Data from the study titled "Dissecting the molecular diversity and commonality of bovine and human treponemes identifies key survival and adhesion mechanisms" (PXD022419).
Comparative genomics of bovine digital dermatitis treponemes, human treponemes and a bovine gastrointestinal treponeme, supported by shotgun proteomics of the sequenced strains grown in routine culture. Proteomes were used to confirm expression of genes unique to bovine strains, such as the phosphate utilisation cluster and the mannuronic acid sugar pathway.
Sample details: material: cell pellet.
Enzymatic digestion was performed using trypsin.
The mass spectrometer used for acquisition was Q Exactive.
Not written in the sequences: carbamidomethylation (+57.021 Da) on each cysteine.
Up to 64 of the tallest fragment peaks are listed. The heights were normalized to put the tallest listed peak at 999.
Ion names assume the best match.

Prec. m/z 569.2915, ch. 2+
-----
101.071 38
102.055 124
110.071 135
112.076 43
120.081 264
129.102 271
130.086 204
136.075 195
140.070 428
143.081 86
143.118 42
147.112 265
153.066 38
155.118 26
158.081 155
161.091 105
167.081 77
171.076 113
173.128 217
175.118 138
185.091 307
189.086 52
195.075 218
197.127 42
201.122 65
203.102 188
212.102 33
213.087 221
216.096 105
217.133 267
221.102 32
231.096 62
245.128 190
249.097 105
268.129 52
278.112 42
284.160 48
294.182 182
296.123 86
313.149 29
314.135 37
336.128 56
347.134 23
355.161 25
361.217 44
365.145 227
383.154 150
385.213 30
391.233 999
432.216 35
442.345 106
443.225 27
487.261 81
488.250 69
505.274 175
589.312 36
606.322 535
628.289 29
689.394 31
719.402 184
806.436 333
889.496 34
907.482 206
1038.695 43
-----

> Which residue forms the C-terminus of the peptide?
Lysine, symbol K.

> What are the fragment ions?
102.055: a1, 120.081: imm. F, 129.102: y1-H2O, 130.086: y1-NH3, 147.112: y1, 161.091: int TS-CO, 171.076: int TS-H2O, 173.128: int SI-CO, 189.086: int TS, 201.122: int SI, 203.102: a2, 212.102: int NP, 213.087: b2-H2O, 216.096: int TN, 217.133: int PF-CO, 231.096: b2, 245.128: int PF, 294.182: y2, 313.149: int TNP, 314.135: b3-H2O, 391.233: y3, 487.261: y4-H2O, 488.250: y4-NH3, 505.274: y4, 606.322: y5, 719.402: y6, 806.436: y7, 907.482: y8

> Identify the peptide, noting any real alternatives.
ETTSITNPFK
P(correct): 0.99
Competing matches: none

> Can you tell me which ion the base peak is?
Peak m/z 391.233 -> y3: the last 3 residues (PFK), charge 1+.

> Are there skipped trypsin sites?
Missed sites: 0.

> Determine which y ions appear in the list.
y1, y2, y3, y4, y5, y6, y7 and y8.